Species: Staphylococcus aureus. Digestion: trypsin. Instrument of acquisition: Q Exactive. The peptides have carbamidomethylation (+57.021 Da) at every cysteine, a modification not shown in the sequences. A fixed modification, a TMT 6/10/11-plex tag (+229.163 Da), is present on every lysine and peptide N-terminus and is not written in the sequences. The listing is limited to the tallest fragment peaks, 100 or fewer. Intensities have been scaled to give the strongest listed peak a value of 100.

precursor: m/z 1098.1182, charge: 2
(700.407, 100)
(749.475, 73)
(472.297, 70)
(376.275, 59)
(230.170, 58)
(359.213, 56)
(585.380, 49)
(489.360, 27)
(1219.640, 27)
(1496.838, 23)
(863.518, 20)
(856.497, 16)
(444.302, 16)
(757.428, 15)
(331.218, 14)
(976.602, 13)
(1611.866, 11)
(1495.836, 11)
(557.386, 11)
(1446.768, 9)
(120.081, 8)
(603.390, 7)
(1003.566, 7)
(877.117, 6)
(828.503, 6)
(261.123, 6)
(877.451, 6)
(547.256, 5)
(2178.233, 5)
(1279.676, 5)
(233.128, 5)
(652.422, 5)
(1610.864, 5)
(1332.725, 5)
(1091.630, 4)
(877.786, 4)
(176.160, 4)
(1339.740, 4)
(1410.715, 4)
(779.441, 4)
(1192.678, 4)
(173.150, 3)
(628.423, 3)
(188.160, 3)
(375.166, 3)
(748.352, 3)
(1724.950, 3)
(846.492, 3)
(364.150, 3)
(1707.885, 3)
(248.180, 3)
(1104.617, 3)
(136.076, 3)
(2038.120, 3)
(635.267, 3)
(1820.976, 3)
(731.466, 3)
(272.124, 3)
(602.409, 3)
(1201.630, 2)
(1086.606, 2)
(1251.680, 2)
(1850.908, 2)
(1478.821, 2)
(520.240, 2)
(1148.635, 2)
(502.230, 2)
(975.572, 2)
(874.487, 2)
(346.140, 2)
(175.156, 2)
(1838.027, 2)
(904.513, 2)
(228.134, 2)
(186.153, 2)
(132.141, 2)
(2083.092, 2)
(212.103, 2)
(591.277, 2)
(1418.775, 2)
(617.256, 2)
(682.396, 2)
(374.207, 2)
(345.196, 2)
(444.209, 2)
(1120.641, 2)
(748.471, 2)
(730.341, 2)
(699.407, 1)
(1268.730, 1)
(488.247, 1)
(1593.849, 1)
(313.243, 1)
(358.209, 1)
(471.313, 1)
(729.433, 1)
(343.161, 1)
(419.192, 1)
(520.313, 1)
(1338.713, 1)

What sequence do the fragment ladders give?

The precursor has m/z 1098.1182 and charge 2+, which gives a neutral mass of 2194.222 Da.

Reading from the C-terminal end, the y series starts at water plus a proton (19.018):
y1 376.275: +357.257 = K(+229.16)
y2 489.360: +113.085 = L/I
y3 652.422: +163.062 = Y
y4 749.475: +97.053 = P
y5 863.518: +114.043 = N
y6 976.602: +113.084 = L/I
y7 1091.630: +115.028 = D
y8 1192.678: +101.048 = T
y9 1339.740: +147.062 = F
y 1495.836: +156.096 = perhaps R, or G + V (order unknown)
y 1610.864: +115.028 = a mass that would fit D
From the last y ion to the intact peptide (MH+): 584.37 = an unresolved gap

The b series goes from the N-terminus, and its starting value is a proton (1.007):
b1 359.213: +358.206 = E with the terminal +229.16
b2 472.297: +113.084 = L/I
b3 585.380: +113.083 = L/I
b4 700.407: +115.027 = a mass that would fit D
b5 757.428: +57.021 = G
b6 856.497: +99.069 = V
b7 1003.566: +147.069 = F
b8 1104.617: +101.051 = T
b9 1219.640: +115.023 = D
b10 1332.725: +113.085 = L/I
b11 1446.768: +114.043 = N

So far the sequence reads ELL(115.027 Da)GVFTDLNPYLK, with masses in place of the unread parts. L = Leu or Ile.

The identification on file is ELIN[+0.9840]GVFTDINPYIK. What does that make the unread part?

The gap of 115.027 is N[+0.9840], calculated 115.027.
The peptide's calculated mass is 2194.229 Da.

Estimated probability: 99%
Ion assignments:
* 376.275 = y1+
* 489.360 = y2+
* 652.422 = y3+
* 749.475 = y4+
* 863.518 = y5+
* 976.602 = y6+
* 1091.630 = y7+
* 1192.678 = y8+
* 1339.740 = y9+
* 1495.836 = y11+
* 1610.864 = y12+
* 359.213 = b1+
* 472.297 = b2+
* 585.380 = b3+
* 700.407 = b4+
* 757.428 = b5+
* 856.497 = b6+
* 1003.566 = b7+
* 1104.617 = b8+
* 1219.640 = b9+
* 1332.725 = b10+
* 1446.768 = b11+
* 731.466 = y4-H2O+
* 846.492 = y5-NH3+
* 1478.821 = y11-NH3+
* 1593.849 = y12-NH3+
* 682.396 = b4-H2O+
* 1086.606 = b8-H2O+
* 1201.630 = b9-H2O+
* 331.218 = a1+
* 444.302 = a2+
* 557.386 = a3+
* 729.433 = a5+
* 828.503 = a6+
* 975.572 = a7+
* 1418.775 = a11+
* 212.103 = int. NP
* 228.134 = int. IN
* 233.128 = int. PY-CO
* 261.123 = int. PY
* 272.124 = int. N[+0.9840]GV
* 343.161 = int. DIN
* 346.140 = int. FTD-H2O
* 364.150 = int. FTD
* 374.207 = int. PYI
* 375.166 = int. NPY
* 419.192 = int. N[+0.9840]GVF
* 444.209 = int. TDIN
* 488.247 = int. INPY
* 120.081 = imm. F
* 136.076 = imm. Y
* 230.170 = tag ion